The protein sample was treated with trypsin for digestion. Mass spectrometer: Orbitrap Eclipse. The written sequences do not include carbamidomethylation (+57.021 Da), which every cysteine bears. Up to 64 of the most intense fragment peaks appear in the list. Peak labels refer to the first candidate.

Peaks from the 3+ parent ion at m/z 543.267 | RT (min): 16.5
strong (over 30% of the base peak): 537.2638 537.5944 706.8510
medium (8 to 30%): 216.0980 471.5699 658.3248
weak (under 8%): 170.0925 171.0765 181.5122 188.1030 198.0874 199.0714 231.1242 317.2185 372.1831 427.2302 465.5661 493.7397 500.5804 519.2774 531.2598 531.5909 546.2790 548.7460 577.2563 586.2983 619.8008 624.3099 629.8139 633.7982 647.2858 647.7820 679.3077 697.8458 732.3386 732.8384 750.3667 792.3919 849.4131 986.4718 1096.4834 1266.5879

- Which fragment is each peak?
  317.2185 y3+
519.2774 y5+
679.3077 y6+
792.3919 y7+
849.4131 y8+
986.4718 y9+
493.7397 y9++
586.2983 y11++
629.8139 y12++
658.3248 y13++
706.8510 y14++
471.5699 y14+++
750.3667 y15++
500.5804 y15+++
216.0980 b2+
697.8458 y14-H2O++
198.0874 b2-H2O+
199.0714 b2-NH3+
624.3099 b7-H2O+
647.2858 b13-H2O++
647.7820 b13-NH3++
732.3386 b15-H2O++
188.1030 a2+
537.2638 precursor-H2O+++
537.5944 precursor-NH3+++
427.2302 PGSGK internal
732.8384 b15-H2O++ isotope

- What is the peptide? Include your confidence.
  QSPGSGKHGLCSDGLK
P(correct): 99%
Also possible: -